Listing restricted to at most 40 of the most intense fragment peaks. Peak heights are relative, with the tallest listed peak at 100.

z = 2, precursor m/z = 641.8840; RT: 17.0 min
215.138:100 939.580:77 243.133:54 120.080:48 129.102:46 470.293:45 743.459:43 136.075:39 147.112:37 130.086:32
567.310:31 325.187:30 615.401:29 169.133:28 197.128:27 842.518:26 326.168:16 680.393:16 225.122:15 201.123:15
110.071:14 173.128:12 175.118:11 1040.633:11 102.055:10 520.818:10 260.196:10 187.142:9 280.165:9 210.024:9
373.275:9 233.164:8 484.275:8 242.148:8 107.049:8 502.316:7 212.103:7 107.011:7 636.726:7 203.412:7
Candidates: {"ELTPVQIEILK": "99%"}
PTMs: none
Chemical formula: C59H103N13O18
Calculated mass: 1281.7544 Da
Precursor error: -0.7 ppm
Intensity explained: 78%
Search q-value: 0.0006
Species: Dictyostelium discoideum
Measured neutral mass: 1281.753 Da
Ion assignments: [(215.138, "a2"), (939.580, "y8"), (243.133, "b2"), (129.102, "y1-H2O"), (470.293, "y8 2+"), (743.459, "y6"), (147.112, "y1"), (130.086, "y1-NH3"), (567.310, "int PVQIE"), (325.187, "int PVQ"), (615.401, "y5"), (169.133, "int PV-CO"), (197.128, "int PV"), (842.518, "y7"), (326.168, "b3-H2O"), (680.393, "int PVQIEI"), (225.122, "b2-H2O"), (1040.633, "y9"), (102.055, "a1"), (520.818, "y9 2+"), (260.196, "y2"), (373.275, "y3"), (484.275, "int QIEI"), (242.148, "int QI"), (502.316, "y4")]

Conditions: The study's record names Dictyostelium discoideum and Salmonella enterica subsp. enterica serovar Typhimurium str. 14028S. Sample conditions: fraction: gel slice 2. Peptides were produced with trypsin as the protease. Mass spectrometer Q Exactive, fragmentation HCD.